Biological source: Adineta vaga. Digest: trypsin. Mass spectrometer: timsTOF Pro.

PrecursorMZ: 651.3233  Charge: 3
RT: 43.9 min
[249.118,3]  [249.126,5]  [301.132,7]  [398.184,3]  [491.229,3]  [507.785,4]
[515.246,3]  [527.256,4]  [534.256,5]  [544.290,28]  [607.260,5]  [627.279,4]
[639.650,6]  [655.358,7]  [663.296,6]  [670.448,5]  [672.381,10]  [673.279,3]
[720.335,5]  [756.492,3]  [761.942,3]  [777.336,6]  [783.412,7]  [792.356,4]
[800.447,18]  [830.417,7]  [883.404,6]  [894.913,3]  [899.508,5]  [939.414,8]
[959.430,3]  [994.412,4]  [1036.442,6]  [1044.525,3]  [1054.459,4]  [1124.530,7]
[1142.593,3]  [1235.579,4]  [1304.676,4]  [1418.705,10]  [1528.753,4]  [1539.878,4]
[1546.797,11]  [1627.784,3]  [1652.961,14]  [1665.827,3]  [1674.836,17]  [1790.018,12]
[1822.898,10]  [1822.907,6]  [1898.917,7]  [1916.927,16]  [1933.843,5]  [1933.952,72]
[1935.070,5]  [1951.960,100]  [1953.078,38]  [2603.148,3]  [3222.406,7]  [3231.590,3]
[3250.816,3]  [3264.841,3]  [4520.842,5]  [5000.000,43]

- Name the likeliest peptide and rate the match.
  EFEKEFENVQKPWNK (99%)

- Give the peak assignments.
  249.126 = a2, 398.184 = int PWN, 527.256 = y4-17, 534.256 = b4, 544.290 = y4, 655.358 = y5-17, 663.296 = b5, 672.381 = y5, 783.412 = y6-17, 792.356 = b6-18, 800.447 = y6, 894.913 = b14-17(2+), 899.508 = y7, 939.414 = b7, 1142.593 = y9, 1418.705 = y11, 1546.797 = y12, 1822.907 = y14, 1951.960 = p

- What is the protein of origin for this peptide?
  F-BAR domain-containing protein (BJG266_LOCUS36356, A0A815YYL4, Adineta steineri), residues 132 to 146.

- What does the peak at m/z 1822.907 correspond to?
  That peak, m/z 1822.907, is y14: the last 14 residues (FEKEFENVQKPWNK), charge 1+.

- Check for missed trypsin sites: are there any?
  Yes, 1: after K4.